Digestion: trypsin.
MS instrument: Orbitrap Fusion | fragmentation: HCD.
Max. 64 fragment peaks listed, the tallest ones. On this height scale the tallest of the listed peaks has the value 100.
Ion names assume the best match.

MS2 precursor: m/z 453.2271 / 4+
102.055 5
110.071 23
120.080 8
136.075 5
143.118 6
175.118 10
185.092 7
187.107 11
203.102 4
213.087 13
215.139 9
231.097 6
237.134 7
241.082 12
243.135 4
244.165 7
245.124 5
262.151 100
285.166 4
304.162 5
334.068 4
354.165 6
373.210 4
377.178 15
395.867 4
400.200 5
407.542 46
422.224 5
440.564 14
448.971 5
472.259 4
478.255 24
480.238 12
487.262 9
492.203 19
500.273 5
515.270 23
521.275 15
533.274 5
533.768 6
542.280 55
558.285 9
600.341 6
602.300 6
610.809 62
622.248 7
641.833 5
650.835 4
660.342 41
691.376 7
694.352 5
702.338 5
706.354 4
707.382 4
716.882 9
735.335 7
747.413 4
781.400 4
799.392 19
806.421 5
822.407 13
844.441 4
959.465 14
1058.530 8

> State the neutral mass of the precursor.
Subtract 1.00728 from the m/z and multiply the result by 4: 1808.879 Da.

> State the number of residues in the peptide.
Number of residues: 15.

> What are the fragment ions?
175.118 → y1
262.151 → y2
377.178 → y3
492.203 → y4
702.338 → y6
799.392 → y7
400.200 → y7^2+
478.255 → y8^2+
542.280 → y9^2+
610.809 → y10^2+
407.542 → y10^3+
660.342 → y11^2+
440.564 → y11^3+
716.882 → y12^2+
781.400 → y13^2+
521.275 → y13^3+
245.124 → y2-NH3
533.274 → y9-H2O^2+
533.768 → y9-NH3^2+
602.300 → y10-NH3^2+
185.092 → b2-CH4SO
448.971 → p-NH3^4+
203.102 → int TE-CO
213.087 → int TE-H2O
215.139 → int EI-CO
231.097 → int TE
237.134 → int VH
243.135 → int EI
285.166 → int QR
422.224 → int HQR
102.055 → imm(E)
110.071 → imm(H)

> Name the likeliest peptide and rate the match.
M[Oxidation]TEIVHQRPPIDDSR
Assignment confidence: 99%